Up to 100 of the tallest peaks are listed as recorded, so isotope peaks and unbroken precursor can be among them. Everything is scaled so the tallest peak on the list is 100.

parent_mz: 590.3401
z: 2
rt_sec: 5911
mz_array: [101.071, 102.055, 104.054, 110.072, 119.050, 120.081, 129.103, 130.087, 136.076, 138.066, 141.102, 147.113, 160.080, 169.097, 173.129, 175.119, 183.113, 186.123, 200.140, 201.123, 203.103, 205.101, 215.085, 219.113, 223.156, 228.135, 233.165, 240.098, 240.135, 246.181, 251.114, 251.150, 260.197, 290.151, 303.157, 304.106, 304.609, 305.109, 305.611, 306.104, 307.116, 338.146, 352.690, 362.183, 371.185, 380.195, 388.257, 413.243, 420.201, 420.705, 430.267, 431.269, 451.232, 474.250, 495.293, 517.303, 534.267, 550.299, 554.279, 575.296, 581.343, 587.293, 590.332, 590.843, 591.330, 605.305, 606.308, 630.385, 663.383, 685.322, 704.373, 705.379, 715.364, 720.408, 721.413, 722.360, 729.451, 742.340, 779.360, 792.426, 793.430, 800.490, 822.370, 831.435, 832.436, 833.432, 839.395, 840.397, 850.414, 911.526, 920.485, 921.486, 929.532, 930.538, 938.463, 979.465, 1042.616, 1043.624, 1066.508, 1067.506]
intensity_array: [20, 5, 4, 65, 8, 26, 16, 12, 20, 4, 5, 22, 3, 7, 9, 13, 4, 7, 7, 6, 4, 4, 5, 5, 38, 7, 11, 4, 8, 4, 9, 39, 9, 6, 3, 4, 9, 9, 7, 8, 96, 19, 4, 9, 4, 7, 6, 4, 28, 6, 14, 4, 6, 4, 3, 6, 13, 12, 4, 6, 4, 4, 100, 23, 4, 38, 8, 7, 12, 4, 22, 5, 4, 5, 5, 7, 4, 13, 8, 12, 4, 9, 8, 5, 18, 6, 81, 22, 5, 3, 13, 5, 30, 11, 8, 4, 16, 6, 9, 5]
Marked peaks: y1 +K (147.11) | y2 +I (260.20) | y3 +Q (388.26) | y4 +E (517.30) | y5 +L (630.39) | y6 +V (729.45) | y7 +A (800.49) | y8 +E (929.53) | y9 +L (1042.62) | b2 +HL (251.15) | b3 +E (380.20) | b4 +A (451.23) | b5 +V (550.30) | b6 +L (663.38) | b7 +E (792.43) | b8 +Q (920.49) | y1-18 (129.10) | y1-17 (130.09) | y8-18 (911.53) | b3-18 (362.18) | a2 (223.16) | int. LEAV (413.24) | imm. Q (101.07) | imm. E (102.06) | imm. H (110.07) | b7 isotope (793.43) | b8 isotope (921.49) | y8 isotope (930.54) | y9 isotope (1043.62)
Top candidate: HLEAVLEQIK
Match confidence: 99%
Chemical formula: C53H90N14O16; Theoretical neutral mass: 1178.6659 Da; Error: -0.2 ppm; Matched intensity: 32%; Backbone bonds with an ion: 9 of 9; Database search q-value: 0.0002; From protein: Sad1 and UNC84 domain containing 2 (SUN2, A0A8V0YMK5); Organism: Gallus gallus; Measured neutral mass: 1178.666 Da

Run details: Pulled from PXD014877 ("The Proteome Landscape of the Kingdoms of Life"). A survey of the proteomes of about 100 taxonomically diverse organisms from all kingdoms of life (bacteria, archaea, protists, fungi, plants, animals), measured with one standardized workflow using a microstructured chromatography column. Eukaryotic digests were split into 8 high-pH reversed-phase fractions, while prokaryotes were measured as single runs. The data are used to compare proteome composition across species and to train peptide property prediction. Experimental condition: organism: Gallus gallus; fraction: high-pH fraction 7. Digest: trypsin. The fragmentation method was HCD, and the measurements were made on Q Exactive.